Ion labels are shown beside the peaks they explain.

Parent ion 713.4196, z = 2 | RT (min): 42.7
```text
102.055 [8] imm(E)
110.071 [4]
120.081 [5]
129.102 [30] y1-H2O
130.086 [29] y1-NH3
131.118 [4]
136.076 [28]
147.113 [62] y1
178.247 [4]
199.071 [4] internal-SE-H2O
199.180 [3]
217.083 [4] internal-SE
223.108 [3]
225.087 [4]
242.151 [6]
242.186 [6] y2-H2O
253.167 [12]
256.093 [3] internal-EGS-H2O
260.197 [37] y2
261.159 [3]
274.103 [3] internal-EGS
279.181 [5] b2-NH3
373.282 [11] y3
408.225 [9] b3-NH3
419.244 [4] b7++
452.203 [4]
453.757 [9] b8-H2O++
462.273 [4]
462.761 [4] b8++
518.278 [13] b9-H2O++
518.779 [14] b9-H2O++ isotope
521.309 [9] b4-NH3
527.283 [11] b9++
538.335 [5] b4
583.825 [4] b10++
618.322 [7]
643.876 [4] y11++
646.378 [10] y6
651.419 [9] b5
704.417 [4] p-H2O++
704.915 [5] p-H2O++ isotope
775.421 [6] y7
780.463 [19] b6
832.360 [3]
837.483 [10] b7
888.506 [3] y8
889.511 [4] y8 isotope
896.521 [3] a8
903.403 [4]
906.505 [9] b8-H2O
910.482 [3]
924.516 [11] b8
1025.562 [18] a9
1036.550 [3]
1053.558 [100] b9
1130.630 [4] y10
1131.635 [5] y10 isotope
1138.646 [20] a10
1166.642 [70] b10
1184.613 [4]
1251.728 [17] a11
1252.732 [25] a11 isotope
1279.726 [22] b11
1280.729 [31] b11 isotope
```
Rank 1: [Delta:H(2)C(2)]-IRELLEGSELIK (prob. 0.80)
Observed mass: 1424.825 Da

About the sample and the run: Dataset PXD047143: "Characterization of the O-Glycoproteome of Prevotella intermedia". The sample under study is from Prevotella intermedia ATCC 25611 = DSM 20706. Sample conditions: strain: ATCC 25611. The enzyme used for digestion was trypsin. Spectra were acquired on Orbitrap Fusion Lumos.